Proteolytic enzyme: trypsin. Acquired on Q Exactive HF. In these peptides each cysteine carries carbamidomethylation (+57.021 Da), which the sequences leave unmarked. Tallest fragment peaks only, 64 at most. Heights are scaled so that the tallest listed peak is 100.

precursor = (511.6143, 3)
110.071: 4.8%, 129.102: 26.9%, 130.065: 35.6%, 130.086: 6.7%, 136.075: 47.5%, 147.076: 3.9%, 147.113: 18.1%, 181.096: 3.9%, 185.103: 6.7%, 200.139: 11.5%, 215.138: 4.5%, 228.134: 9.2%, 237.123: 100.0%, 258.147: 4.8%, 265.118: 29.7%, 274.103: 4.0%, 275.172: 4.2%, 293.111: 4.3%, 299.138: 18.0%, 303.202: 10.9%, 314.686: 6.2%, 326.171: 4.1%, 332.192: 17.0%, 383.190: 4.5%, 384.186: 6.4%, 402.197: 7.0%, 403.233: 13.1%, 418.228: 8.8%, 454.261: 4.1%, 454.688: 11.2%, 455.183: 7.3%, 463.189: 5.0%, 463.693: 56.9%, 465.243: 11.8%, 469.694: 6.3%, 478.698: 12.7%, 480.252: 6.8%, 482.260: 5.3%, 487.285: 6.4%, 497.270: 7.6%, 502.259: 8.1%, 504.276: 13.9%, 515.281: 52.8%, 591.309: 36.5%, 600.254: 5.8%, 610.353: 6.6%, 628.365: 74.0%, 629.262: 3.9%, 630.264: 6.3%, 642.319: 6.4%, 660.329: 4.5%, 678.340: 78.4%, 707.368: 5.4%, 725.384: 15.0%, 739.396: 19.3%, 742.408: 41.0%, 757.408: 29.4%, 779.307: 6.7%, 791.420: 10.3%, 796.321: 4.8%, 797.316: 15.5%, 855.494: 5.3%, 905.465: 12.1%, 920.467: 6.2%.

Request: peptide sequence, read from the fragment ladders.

The 3+ precursor at m/z 511.6143 corresponds to a neutral mass of 1531.821 Da.

y series, read from the C-terminus, beginning at water plus a proton (19.018):
y1 147.113: +128.095 = K
y2 275.172: +128.059 = Q
y3 332.192: +57.020 = G
y4 403.233: +71.041 = A
y5 504.276: +101.043 = T
y6 591.309: +87.033 = S
y7 678.340: +87.031 = S
y8 791.420: +113.080 = L/I
y9 905.465: +114.045 = N
Final y -> MH+: 627.36 = a gap of unknown composition

b series (read from the N-terminus; start 1.007, a proton):
b(n) 402.197: +401.190 = a gap of unknown composition
b(n) 515.281: +113.084 = L/I
b(n) 628.365: +113.084 = L/I
b(n) 742.408: +114.043 = N
b(n) 855.494: +113.086 = L/I

What the steps support is [401.190 Da]LLNLSSTAGQK; they leave the rest open. L = Leu or Ile.

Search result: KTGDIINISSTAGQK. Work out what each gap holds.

Gap 401.190 -> KTGD (401.191)
The peptide's calculated mass is 1531.821 Da.

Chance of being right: 99%
Peak annotations:
678.340 → y7
628.365 → b6
515.281 → b5
742.408 → b7
591.309 → y6
129.102 → y1-H2O
147.113 → y1
332.192 → y3
725.384 → b7-NH3
504.276 → y5
403.233 → y4
905.465 → y9
200.139 → internal-IN-CO
791.420 → y8
228.134 → internal-IN
497.270 → b5-H2O
402.197 → b4
130.086 → y1-NH3
610.353 → b6-H2O
487.285 → a5
384.186 → b4-H2O
314.686 → b6^2
855.494 → b8
258.147 → b5^2
660.329 → y7-H2O
275.172 → y2
274.103 → internal-TGD